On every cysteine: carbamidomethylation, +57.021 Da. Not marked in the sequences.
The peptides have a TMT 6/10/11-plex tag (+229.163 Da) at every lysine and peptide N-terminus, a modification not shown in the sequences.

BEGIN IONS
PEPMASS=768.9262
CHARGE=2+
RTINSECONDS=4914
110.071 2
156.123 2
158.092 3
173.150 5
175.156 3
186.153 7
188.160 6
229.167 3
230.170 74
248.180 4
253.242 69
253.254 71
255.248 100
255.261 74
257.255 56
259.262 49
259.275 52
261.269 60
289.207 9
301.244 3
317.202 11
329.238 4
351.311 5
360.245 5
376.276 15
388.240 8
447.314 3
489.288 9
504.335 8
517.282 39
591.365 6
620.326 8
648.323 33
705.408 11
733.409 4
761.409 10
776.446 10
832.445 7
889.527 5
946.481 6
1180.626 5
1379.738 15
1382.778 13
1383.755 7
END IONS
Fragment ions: 376.28 (y1), 447.31 (y2), 504.34 (y3), 591.37 (y4), 705.41 (y5), 776.45 (y6), 889.53 (y7), 317.20 (b1), 388.24 (b2), 517.28 (b3), 648.32 (b4), 761.41 (b5), 832.45 (b6), 946.48 (b7), 289.21 (a1), 360.25 (a2), 489.29 (a3), 620.33 (a4), 733.41 (a5), 230.17 (intact tag)
Leading candidate: SAEMIANSGAK
Reliability: confident
Lower-ranked matches: none in contention
Mods: only the fixed ones
Formula: C59[13C]8H115N15[15N]2O21S
Calculated monoisotopic mass: 1535.8383 Da
Explained intensity: 31%
Organism: Mytilus galloprovincialis

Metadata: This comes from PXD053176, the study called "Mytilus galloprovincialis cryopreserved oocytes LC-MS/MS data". Sample organism: Mytilus galloprovincialis. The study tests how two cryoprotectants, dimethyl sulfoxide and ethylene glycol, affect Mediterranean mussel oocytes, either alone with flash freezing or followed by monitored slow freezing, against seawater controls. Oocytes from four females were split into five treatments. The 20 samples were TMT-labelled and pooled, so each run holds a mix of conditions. Conditions of this sample: material: oocytes; multiplexed conditions: seawater control, DMSO 1.5 M, ethylene glycol 1.5 M, each cryoprotectant with flash freezing or monitored slow freezing; fraction: 4. Proteins were subjected to digestion with trypsin. The measurements were made on LTQ Orbitrap Elite.